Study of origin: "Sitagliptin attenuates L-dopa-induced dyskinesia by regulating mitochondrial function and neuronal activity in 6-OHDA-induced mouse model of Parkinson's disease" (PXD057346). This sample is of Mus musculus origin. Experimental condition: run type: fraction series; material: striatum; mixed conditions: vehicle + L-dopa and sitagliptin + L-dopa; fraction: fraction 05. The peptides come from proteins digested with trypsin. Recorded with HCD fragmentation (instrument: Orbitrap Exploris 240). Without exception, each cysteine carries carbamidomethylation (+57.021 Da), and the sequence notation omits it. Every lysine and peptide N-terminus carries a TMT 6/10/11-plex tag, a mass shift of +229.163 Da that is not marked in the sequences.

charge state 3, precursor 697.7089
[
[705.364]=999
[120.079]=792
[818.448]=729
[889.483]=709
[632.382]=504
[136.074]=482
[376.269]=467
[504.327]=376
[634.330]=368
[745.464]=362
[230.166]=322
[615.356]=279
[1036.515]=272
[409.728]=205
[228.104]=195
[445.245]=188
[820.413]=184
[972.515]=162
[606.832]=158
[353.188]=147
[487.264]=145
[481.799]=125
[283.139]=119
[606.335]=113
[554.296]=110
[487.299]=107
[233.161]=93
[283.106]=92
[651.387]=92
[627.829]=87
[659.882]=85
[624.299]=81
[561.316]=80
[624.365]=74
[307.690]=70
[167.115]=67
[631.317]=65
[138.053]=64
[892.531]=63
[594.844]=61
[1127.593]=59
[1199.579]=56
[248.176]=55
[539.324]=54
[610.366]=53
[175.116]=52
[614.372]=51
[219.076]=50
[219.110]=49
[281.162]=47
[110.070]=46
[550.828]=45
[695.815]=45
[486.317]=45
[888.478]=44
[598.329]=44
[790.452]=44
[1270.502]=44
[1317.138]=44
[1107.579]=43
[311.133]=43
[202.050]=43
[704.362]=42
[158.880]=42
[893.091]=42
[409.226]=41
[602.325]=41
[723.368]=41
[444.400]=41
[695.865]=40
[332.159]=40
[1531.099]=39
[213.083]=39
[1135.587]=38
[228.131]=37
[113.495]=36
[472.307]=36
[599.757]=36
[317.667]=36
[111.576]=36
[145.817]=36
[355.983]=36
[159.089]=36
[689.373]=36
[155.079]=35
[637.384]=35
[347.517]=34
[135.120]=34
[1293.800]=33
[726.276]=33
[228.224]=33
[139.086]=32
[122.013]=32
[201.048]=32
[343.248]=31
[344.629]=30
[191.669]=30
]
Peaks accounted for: 376.269 = y1 +K | 504.327 = y2 +Q | 632.382 = y3 +Q | 745.464 = y4 +I | 892.531 = y5 +F | 487.264 = b2 +EQ | 634.330 = b3 +F | 705.364 = b4 +A | 818.448 = b5 +L | 889.483 = b6 +A | 1036.515 = b7 +M[+15.9949] | 1199.579 = b8 +Y | 486.317 = y2-H2O | 487.299 = y2-NH3 | 614.372 = y3-H2O | 615.356 = y3-NH3 | 972.515 = b7-CH4SO | 1135.587 = b8-CH4SO | 606.335 = a3 | 790.452 = a5 | 219.076 = internal AM[+15.9949] | 219.110 = internal FA | 283.139 = internal YF-CO | 311.133 = internal YF | 332.159 = internal LAM[+15.9949] | 120.079 = immonium F | 136.074 = immonium Y | 230.166 = tag ion
Assignment: EQFALAM[+15.9949]YFIQQK [99%]
Elemental formula: C92[13C]8H153N19[15N]2O25S
Monoisotopic mass: 2090.1276 Da
Stretches of unproven order: E1-Q2